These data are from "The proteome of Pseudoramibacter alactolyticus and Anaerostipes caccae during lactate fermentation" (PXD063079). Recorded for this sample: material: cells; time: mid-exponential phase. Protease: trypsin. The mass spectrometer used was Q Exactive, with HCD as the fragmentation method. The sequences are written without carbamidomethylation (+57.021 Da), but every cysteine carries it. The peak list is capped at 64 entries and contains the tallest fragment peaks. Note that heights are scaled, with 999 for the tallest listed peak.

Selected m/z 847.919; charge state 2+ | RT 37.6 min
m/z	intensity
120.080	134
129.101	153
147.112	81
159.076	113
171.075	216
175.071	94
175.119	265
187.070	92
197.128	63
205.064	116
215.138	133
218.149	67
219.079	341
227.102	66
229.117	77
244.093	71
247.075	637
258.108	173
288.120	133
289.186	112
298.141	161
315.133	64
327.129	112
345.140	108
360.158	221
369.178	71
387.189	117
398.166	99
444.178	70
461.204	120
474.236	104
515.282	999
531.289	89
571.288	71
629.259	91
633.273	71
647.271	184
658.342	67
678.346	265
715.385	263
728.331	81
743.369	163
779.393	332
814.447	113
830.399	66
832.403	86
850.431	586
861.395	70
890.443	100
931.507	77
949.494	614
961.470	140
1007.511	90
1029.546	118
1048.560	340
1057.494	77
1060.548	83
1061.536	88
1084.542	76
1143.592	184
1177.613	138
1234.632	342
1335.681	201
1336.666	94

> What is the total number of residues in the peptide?
Its length is 16 residues.

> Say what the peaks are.
129.10 y1-H2O | 147.11 y1 | 159.08 int. TG | 187.07 int. GE | 197.13 int. LT-H2O | 215.14 int. LT | 218.15 y2 | 219.08 a2 | 227.10 int. PE | 229.12 int. EV | 247.08 b2 | 288.12 int. TGE | 289.19 y3 | 298.14 int. PEA | 360.16 b3 | 369.18 int. PEAA | 387.19 int. TGEV | 461.20 b4 | 515.28 y5 | 629.26 b6-H2O | 647.27 b6 | 678.35 y6 | 728.33 b7-H2O | 779.39 y7 | 850.43 y8 | 949.49 y9 | 1048.56 y10 | 1177.61 y11 | 1234.63 y12 | 1335.68 y13

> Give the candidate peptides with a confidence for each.
DMLTGEVVATYPEAAK (almost certain)